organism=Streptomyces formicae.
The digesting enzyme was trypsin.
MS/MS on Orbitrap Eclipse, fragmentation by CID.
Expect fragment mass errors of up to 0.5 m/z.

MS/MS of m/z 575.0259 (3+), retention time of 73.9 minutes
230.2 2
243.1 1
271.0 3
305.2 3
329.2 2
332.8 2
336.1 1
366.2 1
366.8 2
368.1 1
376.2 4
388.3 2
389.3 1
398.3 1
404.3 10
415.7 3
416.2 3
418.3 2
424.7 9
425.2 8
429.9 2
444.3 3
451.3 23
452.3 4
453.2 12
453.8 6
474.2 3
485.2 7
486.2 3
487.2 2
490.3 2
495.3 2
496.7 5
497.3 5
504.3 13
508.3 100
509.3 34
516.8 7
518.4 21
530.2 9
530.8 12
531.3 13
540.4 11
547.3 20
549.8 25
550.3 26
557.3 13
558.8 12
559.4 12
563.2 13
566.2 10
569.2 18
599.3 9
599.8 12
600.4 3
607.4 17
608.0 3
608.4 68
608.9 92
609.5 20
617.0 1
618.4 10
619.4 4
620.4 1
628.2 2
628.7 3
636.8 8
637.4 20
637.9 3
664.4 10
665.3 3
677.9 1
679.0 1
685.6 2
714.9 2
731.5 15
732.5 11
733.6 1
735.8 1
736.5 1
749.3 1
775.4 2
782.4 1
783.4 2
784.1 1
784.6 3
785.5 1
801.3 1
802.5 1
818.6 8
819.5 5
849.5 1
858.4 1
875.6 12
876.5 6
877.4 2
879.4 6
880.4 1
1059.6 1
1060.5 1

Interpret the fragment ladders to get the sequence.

The precursor's neutral mass is 1722.056 Da, given m/z 575.0259 and charge 3+.

y ions, from the C-terminus, starting at water plus a proton (19.018):
y1 451.3: +432.3 = K(+304.21)
y2 508.3: +57.0 = G
y3 607.4: +99.1 = V
y4 664.4: +57.0 = G
What is left from the last y ion to MH+: 1058.7 = a gap of unknown composition

From the N-terminus, the b series, with one proton (1.007) as its origin:
b1 418.3: +417.3 = L/I with the terminal +304.21
b3 618.4: +200.1 = a gap that may be A + E, or L/I + S, or T + V (this step gives no order)
b4 731.5: +113.1 = L/I
b5 818.6: +87.1 = S
b6 875.6: +57.0 = G

Across the two ladders, b 875.6 to the complement of y 664.4: 184.1 = a gap that may be A + L/I, or P + S (this step gives no order)

What the steps support is [+304.2071]-L<200.1>LSG<184.1>GVGK[+304.2071]; they leave the rest open. Leu and Ile weigh the same, so both are written L.

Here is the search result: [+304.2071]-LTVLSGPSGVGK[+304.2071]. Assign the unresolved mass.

200.1 Da is TV, whose residues add up to 200.116.
184.1 Da is PS, whose residues add up to 184.085.
Peptide mass: 1722.054 Da (calculated).

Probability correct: 99%
Annotation:
451.3 → y_1 +K[+304.2071]
508.3 → y_2 +G
607.4 → y_3 +V
664.4 → y_4 +G
376.2 → y_5^2 +S
424.7 → y_6^2 +P
453.2 → y_7^2 +G
496.7 → y_8^2 +S
418.3 → b_1 +[+304.2071]-L
618.4 → b_3 +TV
731.5 → b_4 +L
818.6 → b_5 +S
875.6 → b_6 +G
530.8 → b_8^2 +PS
558.8 → b_9^2 +G
608.4 → b_10^2 +V
637.4 → b_11^2 +G
549.8 → b_9-18^2
569.2 → parent-18^3
452.3 → y_1 iso1
509.3 → y_2 iso1
619.4 → b_3 iso1
665.3 → y_4 iso1
819.5 → b_5 iso1
876.5 → b_6 iso1